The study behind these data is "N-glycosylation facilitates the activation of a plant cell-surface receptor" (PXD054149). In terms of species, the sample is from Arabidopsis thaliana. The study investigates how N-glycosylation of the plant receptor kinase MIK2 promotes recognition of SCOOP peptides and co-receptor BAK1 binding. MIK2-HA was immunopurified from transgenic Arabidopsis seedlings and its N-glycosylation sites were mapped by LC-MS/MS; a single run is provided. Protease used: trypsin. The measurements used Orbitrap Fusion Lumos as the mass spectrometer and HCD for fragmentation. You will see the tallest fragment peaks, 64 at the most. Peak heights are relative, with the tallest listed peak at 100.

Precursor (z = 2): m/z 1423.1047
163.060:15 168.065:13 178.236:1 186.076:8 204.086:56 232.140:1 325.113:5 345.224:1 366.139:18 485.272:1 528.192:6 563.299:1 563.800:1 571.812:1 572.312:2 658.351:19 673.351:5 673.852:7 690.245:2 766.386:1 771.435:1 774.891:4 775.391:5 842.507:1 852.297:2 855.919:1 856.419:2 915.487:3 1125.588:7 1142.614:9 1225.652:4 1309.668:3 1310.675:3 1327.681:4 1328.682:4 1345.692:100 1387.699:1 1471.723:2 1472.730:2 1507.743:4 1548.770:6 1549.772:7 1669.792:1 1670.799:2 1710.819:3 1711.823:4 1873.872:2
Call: LN[Glycan:HexNAc2Hex8]GSIPSEIGR
Estimated probability: 0.90
Next best: none
PTMs: an N-glycan of composition HexNAc2Hex8 on N2 | Chemical formula: C112H189N17O67 | Mass error: +1.5 ppm | Share of listed intensity explained: 80% | Bond coverage: 5 of 10
Peak annotations: 1345.69 Y1+ | 204.09 HexNAc | 658.35 y6+ | 366.14 HexHexNAc | 168.07 HexNAc-2H2O | 1142.61 Y0+ | 186.08 HexNAc-H2O | 1549.77 Y2+ isotope | 673.85 Y1++ isotope | 1548.77 Y2+ | 528.19 Hex2HexNAc | 673.35 Y1++ | 775.39 Y2++ isotope | 1711.82 Y3+ isotope | 774.89 Y2++ | 915.49 y9+ | 1710.82 Y3+ | 856.42 Y3++ isotope | 855.92 Y3++ | 345.22 y3+ | 771.44 y7+ | 485.27 b5+ | 571.81 Y0++ | 232.14 y2+